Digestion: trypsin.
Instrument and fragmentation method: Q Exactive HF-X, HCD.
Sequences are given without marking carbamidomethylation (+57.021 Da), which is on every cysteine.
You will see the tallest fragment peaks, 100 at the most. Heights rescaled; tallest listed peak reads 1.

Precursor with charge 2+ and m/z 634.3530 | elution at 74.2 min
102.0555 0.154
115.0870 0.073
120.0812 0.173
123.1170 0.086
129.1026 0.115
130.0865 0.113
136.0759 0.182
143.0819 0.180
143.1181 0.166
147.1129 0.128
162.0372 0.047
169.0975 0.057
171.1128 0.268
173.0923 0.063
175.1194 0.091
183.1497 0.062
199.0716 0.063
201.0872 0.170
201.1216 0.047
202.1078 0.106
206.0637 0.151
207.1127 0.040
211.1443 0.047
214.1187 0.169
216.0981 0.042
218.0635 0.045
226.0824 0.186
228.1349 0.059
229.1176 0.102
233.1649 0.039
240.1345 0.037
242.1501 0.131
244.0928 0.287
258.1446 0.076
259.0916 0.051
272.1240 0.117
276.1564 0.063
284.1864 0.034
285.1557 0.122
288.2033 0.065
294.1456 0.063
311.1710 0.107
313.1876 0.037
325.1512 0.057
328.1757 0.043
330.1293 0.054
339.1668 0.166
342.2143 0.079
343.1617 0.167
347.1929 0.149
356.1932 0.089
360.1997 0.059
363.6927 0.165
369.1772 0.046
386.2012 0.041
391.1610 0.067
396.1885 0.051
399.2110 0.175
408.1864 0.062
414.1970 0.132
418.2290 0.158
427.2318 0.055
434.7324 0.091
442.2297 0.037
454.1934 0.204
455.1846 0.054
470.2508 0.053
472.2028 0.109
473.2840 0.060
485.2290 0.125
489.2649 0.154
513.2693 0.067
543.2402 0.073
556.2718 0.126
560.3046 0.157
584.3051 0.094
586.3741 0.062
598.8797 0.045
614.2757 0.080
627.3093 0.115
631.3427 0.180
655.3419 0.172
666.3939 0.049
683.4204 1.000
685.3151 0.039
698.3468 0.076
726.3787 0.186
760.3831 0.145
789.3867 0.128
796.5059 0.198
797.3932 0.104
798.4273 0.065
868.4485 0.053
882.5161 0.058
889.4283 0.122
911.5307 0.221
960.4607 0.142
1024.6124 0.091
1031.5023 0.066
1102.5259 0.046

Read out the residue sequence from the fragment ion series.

The precursor ion (m/z 634.3530, charge 2+) has a neutral mass of 1266.691 Da.

y series from the C-terminal end, starting value H2O + H+ (19.018):
y1 175.1194: +156.1016 = R
y3 360.1997: +185.0803 = possibly A + N, or G + Q
y4 473.2840: +113.0843 = L/I
y5 586.3741: +113.0901 = L/I
y6 683.4204: +97.0463 = P
y7 796.5059: +113.0855 = L/I
y8 911.5307: +115.0248 = D
y9 1024.6124: +113.0817 = L/I
Between the last y ion and the whole peptide (MH+): 243.09 = possibly D + Q, or E + N, or G + W

Take a proton (1.007) as the start and read the b series from the N-terminus:
b2 244.0928: +243.0855 = possibly D + Q, or E + N, or G + W
b4 472.2028: +228.1100 = possibly D + L/I, or E + V, or M + P

These steps get as far as (243.0855 Da)LDLPLL(185.0803 Da)R, leaving the gaps open. Any L could be I.

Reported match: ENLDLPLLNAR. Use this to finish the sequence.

Gap 243.0855 -> EN (243.086)
Gap 185.0803 -> NA (185.080)
The peptide's calculated mass is 1266.693 Da.

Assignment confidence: 99%
Ions assigned:
175.1194  y1
360.1997  y3
473.2840  y4
586.3741  y5
683.4204  y6
342.2143  y6^2+
796.5059  y7
911.5307  y8
1024.6124  y9
244.0928  b2
472.2028  b4
666.3939  y6-NH3
226.0824  b2-H2O
339.1668  b3-H2O
454.1934  b4-H2O
102.0555  a1
216.0981  a2
343.1617  internal NLD
Probably mixed in: VAAAEAAAAAAAAEEAAAAAEK, charge 3, m/z 633.65; its peaks: y1 147.1129, b2 171.1128, b3 242.1501, y2 276.1564, b4 313.1876, y3 347.1929, y4 418.2290, b5 442.2297, y5 489.2649, b6 513.2693, y6 560.3046, b7 584.3051, y7 631.3427, b8 655.3419, b9 726.3787, y8 760.3831, b11 868.4485, y9 889.4283, y10 960.4607, y11 1031.5023